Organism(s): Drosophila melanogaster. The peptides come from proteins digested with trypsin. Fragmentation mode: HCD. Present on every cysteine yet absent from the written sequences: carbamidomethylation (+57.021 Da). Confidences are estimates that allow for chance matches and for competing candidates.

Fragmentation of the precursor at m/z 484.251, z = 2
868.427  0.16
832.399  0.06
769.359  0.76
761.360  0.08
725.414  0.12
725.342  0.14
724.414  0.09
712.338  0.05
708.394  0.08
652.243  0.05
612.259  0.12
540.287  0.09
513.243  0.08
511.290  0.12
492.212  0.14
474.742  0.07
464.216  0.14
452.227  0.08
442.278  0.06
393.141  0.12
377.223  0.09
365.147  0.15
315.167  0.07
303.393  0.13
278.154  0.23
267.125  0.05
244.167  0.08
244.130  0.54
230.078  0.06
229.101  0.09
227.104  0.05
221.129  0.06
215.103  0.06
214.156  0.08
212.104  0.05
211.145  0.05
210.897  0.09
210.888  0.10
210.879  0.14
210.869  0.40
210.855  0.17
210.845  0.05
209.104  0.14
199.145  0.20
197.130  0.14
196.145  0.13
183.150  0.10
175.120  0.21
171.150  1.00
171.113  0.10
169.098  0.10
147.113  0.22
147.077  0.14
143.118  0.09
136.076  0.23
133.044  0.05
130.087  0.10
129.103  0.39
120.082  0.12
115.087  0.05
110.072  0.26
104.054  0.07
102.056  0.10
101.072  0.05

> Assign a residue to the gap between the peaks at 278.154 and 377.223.
The difference is 99.069, which corresponds to valine (V), residue mass 99.068.

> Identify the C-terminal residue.
K, that is, lysine.

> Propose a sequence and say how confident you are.
VVGGDYVMK 99%

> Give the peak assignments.
147.113 → y1
278.154 → y2
377.223 → y3
540.287 → y4
712.338 → y6
769.359 → y7
868.427 → y8
199.145 → b2
129.103 → y1-18
130.087 → y1-17
171.150 → a2
230.078 → internal GGD
393.141 → internal GGDY
104.054 → immonium M
136.076 → immonium Y

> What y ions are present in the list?
y1, y2, y3, y4, y6, y7 and y8.

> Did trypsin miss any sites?
No.